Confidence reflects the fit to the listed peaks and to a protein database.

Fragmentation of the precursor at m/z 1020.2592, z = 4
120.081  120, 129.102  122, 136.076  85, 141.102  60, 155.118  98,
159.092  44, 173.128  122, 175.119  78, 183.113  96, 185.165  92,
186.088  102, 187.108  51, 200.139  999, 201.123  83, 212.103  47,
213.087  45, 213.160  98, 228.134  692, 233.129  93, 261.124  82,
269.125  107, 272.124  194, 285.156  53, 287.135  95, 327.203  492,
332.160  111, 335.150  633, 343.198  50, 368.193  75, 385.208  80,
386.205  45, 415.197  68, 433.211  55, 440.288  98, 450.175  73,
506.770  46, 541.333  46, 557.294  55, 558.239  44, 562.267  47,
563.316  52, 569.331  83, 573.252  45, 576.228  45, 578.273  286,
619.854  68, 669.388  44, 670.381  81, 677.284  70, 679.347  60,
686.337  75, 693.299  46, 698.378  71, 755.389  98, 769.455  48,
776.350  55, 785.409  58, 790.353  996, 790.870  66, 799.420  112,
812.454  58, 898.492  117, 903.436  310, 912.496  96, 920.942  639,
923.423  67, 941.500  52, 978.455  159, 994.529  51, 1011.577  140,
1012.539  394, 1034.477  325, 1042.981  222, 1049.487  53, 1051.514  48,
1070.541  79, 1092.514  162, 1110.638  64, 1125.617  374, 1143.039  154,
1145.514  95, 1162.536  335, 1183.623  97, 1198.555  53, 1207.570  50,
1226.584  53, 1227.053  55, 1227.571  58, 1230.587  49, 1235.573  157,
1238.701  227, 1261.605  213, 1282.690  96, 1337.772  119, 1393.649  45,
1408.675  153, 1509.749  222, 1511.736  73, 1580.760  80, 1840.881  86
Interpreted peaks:
175.12 y1
335.15 y2
450.18 y3
578.27 y4
693.30 y5
790.35 y6
903.44 y7
1034.48 y8
1162.54 y9
1261.61 y10
1408.68 y11
1580.76 y13
1840.88 y15
920.94 y15²⁺
978.46 y16²⁺
1042.98 y17²⁺
1092.51 y18²⁺
1143.04 y19²⁺
1235.57 y21²⁺
228.13 b2
327.20 b3
440.29 b4
569.33 b5
698.38 b6
755.39 b7
1012.54 b9
506.77 b9²⁺
1125.62 b10
563.32 b10²⁺
1238.70 b11
619.85 b11²⁺
1337.77 b12
669.39 b12²⁺
1145.51 y9-NH3
1198.56 y20-NH3²⁺
1227.05 y21-NH3²⁺
994.53 b9-H2O
200.14 a2
541.33 a5
670.38 a6
173.13 internal TV-CO
183.11 internal TV-H2O
185.17 internal IV-CO
186.09 internal GQ
201.12 internal TV
213.09 internal DP
213.16 internal IV
233.13 internal PY-CO
261.12 internal PY
269.13 internal GQT-H2O
272.12 internal VGD
285.16 internal VGQ
287.14 internal GQT
332.16 internal PYA
385.21 internal LVGD
386.21 internal VGQT
433.21 internal PYAT
679.35 internal PYATFV
120.08 F immonium
136.08 Y immonium
First choice: NIVLEEGKEILVGDVGQTVEDPYATFVQMLPDKDC[+57.0215]R
Est. probability: 0.99
Formula: C178H285N45O60S2; Bonds covered: 28 of 35; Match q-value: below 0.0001; From protein: ADF-H domain-containing protein (A0A5F9C8D3); Residues: 46-81; Protein's organism: Oryctolagus cuniculus

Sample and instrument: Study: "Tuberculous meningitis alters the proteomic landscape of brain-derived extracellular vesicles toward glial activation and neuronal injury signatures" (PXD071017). The sample is from Oryctolagus cuniculus. Sample details: material: brain-derived extracellular vesicles. The sample was digested using trypsin. Source instrument: Orbitrap Exploris 240.